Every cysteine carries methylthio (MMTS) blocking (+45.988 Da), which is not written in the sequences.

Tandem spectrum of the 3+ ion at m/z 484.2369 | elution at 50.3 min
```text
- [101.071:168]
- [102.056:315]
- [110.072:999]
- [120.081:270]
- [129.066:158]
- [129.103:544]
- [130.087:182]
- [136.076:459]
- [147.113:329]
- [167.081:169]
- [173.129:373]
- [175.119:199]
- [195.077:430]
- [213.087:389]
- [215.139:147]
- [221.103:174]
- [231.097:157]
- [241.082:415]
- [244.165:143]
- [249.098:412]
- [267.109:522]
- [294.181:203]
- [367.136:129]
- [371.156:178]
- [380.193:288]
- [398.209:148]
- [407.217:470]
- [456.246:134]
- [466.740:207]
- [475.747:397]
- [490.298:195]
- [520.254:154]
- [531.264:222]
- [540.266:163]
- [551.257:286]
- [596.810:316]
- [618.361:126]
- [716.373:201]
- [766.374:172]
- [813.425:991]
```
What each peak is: 147.113 (y1); 294.181 (y2); 716.373 (y6); 813.425 (y7); 407.217 (y7(2+)); 475.747 (y8(2+)); 540.266 (y9(2+)); 596.810 (y10(2+)); 129.103 (y1-18); 130.087 (y1-17); 398.209 (y7-18(2+)); 466.740 (y8-18(2+)); 531.264 (y9-18(2+)); 241.082 (b2-18); 102.056 (a1); 231.097 (a2); 249.098 (internal-EH-18); 267.109 (internal-EH); 380.193 (internal-LEH); 520.254 (internal-PGVEH); 110.072 (imm(H)); 120.081 (imm(F))
Putative peptide: EELEHPGVEHFK
Confidence: very high
Calculated mass: 1449.6888 Da
Precursor error: +0.0 ppm
Explained intensity: 66%
Backbone bonds with an ion: 7 of 11
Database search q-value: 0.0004
Protein: PHD finger protein 3 (PHF3, Q92576)
Location: 645-656
Protein's organism: Homo sapiens
Measured neutral mass: 1449.689 Da

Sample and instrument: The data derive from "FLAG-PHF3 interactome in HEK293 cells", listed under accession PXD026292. Source organism: Homo sapiens. The sample: strain: HEK293T; material: cells (anti-FLAG immunoprecipitate); time: 48 h after transfection. The protease here was trypsin. The spectra come from Q Exactive, and fragmentation was by HCD.